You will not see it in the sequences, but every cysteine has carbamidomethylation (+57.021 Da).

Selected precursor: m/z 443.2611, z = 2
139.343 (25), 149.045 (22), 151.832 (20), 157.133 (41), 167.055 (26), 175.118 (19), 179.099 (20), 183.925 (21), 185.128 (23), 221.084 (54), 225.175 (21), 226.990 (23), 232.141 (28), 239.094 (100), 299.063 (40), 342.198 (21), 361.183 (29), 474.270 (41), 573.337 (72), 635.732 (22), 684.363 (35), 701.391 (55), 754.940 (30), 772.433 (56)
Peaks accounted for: y5 at 573.337, y7 at 772.433, y6 at 701.391, a2 at 157.133, y4 at 474.270, y6-NH3 at 684.363, y3 at 361.183, y2 at 232.141, b2 at 185.128, y6-H2O 2+ at 342.198, y1 at 175.118
Peptide: IAQVLEGR
Reliability: confident, 99%
Modified residues: none | Precursor error: -0.4 ppm | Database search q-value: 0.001 | Protein: Nestin (NES, P48681) | Protein positions: 278-285 | Protein's organism: Homo sapiens | Observed mass: 884.508 Da | Termini: one end was not made by the enzyme | Residues the ladder does not order: none

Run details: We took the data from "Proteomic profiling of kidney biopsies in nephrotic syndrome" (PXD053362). Organism(s): Homo sapiens. Recorded for this sample: material: laser-microdissected kidney biopsy tissue (FFPE); clinical group: idiopathic nephrotic syndrome. The enzyme used for digestion was trypsin. Spectra were recorded on Orbitrap Exploris 480 using HCD fragmentation.